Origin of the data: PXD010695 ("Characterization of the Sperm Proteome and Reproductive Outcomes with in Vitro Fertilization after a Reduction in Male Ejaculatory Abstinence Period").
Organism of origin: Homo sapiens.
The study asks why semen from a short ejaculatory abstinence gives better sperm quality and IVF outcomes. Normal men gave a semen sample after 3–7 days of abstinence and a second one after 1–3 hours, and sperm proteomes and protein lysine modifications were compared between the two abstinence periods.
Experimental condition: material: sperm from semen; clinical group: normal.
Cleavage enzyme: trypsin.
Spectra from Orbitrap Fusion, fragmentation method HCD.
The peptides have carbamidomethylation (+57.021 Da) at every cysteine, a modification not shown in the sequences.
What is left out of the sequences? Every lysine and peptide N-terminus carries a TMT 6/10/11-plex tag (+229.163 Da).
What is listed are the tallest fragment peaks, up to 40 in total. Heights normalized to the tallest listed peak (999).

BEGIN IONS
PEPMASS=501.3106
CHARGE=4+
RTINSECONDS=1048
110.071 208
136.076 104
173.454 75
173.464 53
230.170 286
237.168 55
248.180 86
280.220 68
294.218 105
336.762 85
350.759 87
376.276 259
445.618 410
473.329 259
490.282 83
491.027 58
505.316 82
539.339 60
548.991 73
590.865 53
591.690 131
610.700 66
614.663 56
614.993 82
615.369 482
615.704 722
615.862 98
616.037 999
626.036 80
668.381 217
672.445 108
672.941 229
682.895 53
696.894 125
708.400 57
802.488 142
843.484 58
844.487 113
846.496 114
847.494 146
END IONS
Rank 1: KQFKDYEK
P(correct): 0.98
Mods: only the fixed ones; Chemical formula: C82[13C]16H156N16[15N]4O23; Calculated mass: 2001.2070 Da; Backbone bonds with an ion: 4 of 7; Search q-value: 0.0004
Fragment matches: 445.618 -> b5+++, 230.170 -> cleaved tag, 376.276 -> y1+, 668.381 -> y3+, 294.218 -> b1++, 136.076 -> imm. Y, 505.316 -> y2+, 708.400 -> y7++